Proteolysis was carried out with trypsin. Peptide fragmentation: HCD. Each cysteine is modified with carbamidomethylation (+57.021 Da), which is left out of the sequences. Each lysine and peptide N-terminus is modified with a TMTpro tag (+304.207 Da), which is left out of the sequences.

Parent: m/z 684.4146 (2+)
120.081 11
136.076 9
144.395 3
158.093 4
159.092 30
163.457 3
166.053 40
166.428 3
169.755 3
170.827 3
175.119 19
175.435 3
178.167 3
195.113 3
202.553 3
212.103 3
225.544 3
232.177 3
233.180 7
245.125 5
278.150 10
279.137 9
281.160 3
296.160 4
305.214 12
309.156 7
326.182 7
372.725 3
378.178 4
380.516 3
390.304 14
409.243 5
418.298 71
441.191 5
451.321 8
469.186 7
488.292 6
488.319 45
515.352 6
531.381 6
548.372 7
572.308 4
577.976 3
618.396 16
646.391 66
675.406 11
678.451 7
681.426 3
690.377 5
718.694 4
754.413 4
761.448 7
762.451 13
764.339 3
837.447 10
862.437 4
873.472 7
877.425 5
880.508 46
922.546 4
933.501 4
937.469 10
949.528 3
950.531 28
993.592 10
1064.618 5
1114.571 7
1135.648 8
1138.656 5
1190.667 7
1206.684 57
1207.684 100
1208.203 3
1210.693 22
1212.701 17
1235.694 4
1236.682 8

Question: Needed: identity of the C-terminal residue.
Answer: Arginine, R.

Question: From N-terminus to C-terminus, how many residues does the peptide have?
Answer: A total of 9 residues.

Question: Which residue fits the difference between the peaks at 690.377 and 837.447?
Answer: Gap 147.070: phenylalanine (F), residue mass 147.068.

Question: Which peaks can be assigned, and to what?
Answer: 175.119 (y1 +R); 488.319 (y4 +ILS); 690.377 (y6 +SD); 837.447 (y7 +F); 950.531 (y8 +L); 418.298 (b1 +I); 531.381 (b2 +L); 678.451 (b3 +F); 880.508 (b5 +SD); 993.592 (b6 +I); 158.093 (y1-NH3); 245.125 (y2-NH3); 933.501 (y8-NH3); 390.304 (a1); 675.406 (precursor-H2O²⁺); 120.081 (imm. F); 305.214 (intact tag)

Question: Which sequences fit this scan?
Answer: ILFSDILSR
How sure: confident, 98%
Other contenders: none in contention

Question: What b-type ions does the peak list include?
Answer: b1, b2, b3, b5 and b6.

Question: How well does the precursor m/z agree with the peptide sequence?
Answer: Computed m/z 684.4145, giving +0.1 ppm error.